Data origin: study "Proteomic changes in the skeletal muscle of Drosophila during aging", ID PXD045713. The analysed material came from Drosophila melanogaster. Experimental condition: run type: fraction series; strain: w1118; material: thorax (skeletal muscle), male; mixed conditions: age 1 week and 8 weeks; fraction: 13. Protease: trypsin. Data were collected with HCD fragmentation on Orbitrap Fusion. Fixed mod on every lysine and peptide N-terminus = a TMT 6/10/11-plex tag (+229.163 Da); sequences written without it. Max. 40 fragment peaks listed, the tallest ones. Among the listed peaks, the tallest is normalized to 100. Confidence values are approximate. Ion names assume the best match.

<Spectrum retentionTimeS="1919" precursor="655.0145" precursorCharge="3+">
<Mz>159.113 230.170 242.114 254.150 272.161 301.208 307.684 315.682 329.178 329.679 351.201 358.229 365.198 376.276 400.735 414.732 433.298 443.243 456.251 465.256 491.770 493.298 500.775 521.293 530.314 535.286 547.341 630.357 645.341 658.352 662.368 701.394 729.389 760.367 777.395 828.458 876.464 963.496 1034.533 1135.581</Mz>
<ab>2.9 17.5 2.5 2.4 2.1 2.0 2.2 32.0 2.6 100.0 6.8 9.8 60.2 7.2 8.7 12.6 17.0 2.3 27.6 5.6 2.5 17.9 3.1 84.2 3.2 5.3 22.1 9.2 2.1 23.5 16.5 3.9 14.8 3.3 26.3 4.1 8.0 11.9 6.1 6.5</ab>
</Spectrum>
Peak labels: whole tag at 230.170; int. AVT-H2O at 254.150; int. AVT at 272.161; b1 at 301.208; b4(2+) at 329.679; b2 at 358.229; b5(2+) at 365.198; y1 at 376.276; b6(2+) at 414.732; y2 at 433.298; b7-H2O(2+) at 456.251; b7(2+) at 465.256; b8-H2O(2+) at 491.770; a3 at 493.298; b8(2+) at 500.775; b3 at 521.293; y3-NH3 at 530.314; b9-H2O(2+) at 535.286; y3 at 547.341; a4 at 630.357; y4-NH3 at 645.341; b4 at 658.352; y4 at 662.368; a5 at 701.394; b5 at 729.389; y5-NH3 at 760.367; y5 at 777.395; b6 at 828.458; y6 at 876.464; y7 at 963.496; y8 at 1034.533; y9 at 1135.581
ID: AGYHAVTASVDDNGK (99%)
Calculated mass: 1962.0212 Da
Precursor mass error: +0.2 ppm
Share of listed intensity explained: 90%
Bonds covered: 14 of 14
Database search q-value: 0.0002
Protein match: Fondue, isoform B (fon, Q9VIX7)
Residues: 555-569
Protein's organism: Drosophila melanogaster
Observed mass: 1962.022 Da
Residues the ladder does not order: none